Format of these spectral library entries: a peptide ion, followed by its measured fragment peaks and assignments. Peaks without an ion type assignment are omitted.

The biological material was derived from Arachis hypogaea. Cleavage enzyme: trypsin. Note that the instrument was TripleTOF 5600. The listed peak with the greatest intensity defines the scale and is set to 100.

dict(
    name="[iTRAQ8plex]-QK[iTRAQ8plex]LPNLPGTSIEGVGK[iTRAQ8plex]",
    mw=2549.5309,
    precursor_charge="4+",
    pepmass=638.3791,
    mzs=[238.117, 256.130, 305.208, 405.276, 433.263, 433.284, 451.313, 508.339, 538.356, 607.406, 647.398, 664.429, 775.450, 793.462, 813.989, 865.552, 866.558, 870.549, 906.568, 978.644, 1189.734, 1302.828, 1539.938, 1557.981, 1627.960, 1644.965],
    intensities=[11, 9, 30, 9, 36, 37, 59, 100, 16, 7, 10, 30, 8, 7, 20, 7, 7, 8, 6, 14, 60, 81, 13, 6, 8, 16],
    ion=["internal-PGT-H2O", "internal-PGT", "whole tag", "a1", "b1", "b2^2", "y1", "y2", "b4^2", "y3", "y4-NH3", "y4", "y5-H2O", "y5", "b10-H2O^2", "b2", "b2+i", "b11-H2O^2", "y6", "b3", "b5", "b6", "b9-H2O", "b9", "b10-NH3", "b10"]
)
Confidence: confident, 99%

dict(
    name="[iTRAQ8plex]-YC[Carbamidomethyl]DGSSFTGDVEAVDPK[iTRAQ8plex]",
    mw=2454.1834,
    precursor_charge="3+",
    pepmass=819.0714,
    mzs=[451.310, 468.275, 548.365, 600.307, 617.338, 628.305, 663.387, 743.339, 762.479, 887.384, 946.417, 956.426, 962.528, 974.417, 1121.484, 1222.548, 1394.564],
    intensities=[100, 36, 73, 20, 52, 20, 38, 33, 36, 44, 22, 31, 33, 33, 23, 30, 20],
    ion=["y1", "b1", "y2", "a2", "y9^2", "b2", "y3", "b3", "y4", "b5", "a6", "b6-H2O", "y6", "b6", "b7", "b8", "b10"]
)
Confidence: confident, 99%

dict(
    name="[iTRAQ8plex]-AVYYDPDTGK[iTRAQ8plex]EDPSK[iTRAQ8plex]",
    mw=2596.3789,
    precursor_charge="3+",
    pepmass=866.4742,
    mzs=[136.075, 348.257, 376.251, 447.320, 451.311, 475.321, 538.337, 610.382, 617.382, 635.399, 638.378, 677.377, 734.397, 750.429, 773.440, 801.444, 841.463, 861.452, 915.477, 916.465, 981.987, 1128.539, 1469.830],
    intensities=[8, 7, 85, 9, 16, 47, 4, 7, 4, 100, 17, 4, 5, 4, 5, 9, 17, 5, 3, 23, 9, 4, 10],
    ion=["Imm-Y", "a1", "b1", "a2", "y1", "b2", "y2", "a3", "y3-H2O", "y3", "b3", "internal-K[iTRAQ8plex]ED", "internal-GK[iTRAQ8plex]ED", "y4", "a4", "b4", "y10^2", "y5-H2O", "b11-H2O^2", "b5", "b12^2", "b7", "y8"]
)
Confidence: confident, 99%